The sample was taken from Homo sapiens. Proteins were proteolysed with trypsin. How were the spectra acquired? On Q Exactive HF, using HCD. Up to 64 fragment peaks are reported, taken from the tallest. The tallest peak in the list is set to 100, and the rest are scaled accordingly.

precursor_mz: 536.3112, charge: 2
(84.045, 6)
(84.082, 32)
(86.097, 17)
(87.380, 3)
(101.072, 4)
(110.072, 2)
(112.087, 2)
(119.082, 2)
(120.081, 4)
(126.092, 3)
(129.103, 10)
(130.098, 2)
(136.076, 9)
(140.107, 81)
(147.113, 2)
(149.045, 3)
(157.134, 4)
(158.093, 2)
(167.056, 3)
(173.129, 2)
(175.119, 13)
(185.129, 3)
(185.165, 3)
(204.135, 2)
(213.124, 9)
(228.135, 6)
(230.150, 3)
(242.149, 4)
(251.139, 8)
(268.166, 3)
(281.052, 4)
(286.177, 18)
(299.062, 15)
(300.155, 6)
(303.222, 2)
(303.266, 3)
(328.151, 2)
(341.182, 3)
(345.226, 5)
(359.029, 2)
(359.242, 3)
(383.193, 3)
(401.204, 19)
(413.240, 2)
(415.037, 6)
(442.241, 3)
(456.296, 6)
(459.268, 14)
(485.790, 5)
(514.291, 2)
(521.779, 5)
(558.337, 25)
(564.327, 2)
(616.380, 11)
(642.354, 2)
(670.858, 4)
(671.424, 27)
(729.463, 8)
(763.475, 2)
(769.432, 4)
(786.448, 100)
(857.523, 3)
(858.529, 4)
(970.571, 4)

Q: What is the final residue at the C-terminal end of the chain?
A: It is arginine (R).

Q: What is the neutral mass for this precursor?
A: Using (m/z − 1.00728) × 2, the mass is 1070.608 Da.

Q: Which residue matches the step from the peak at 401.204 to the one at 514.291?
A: For a gap of 113.087, the match is leucine or isoleucine (L/I), with residue mass 113.084.

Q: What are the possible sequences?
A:
1) TK(prop)DIVNGLR (90%)

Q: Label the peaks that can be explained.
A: imm. L/I = 86.097, imm. R-NH3 = 112.087, y1-NH3 = 158.093, y1 = 175.119, b2-H2O = 268.166, b2 = 286.177, K(prop)D internal = 300.155, y3 = 345.226, b3-H2O = 383.193, b3 = 401.204, K(prop)DI internal = 413.240, y4-NH3 = 442.241, y4 = 459.268, y8 2+ = 485.790, b4 = 514.291, y5 = 558.337, y6 = 671.424, y7 = 786.448, y8 = 970.571

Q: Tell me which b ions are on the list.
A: b2, b3 and b4.

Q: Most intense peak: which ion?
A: Assignment for m/z 786.448: y7, i.e. the last 7 residues (DIVNGLR), charge 1+.

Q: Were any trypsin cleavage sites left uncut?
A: Zero.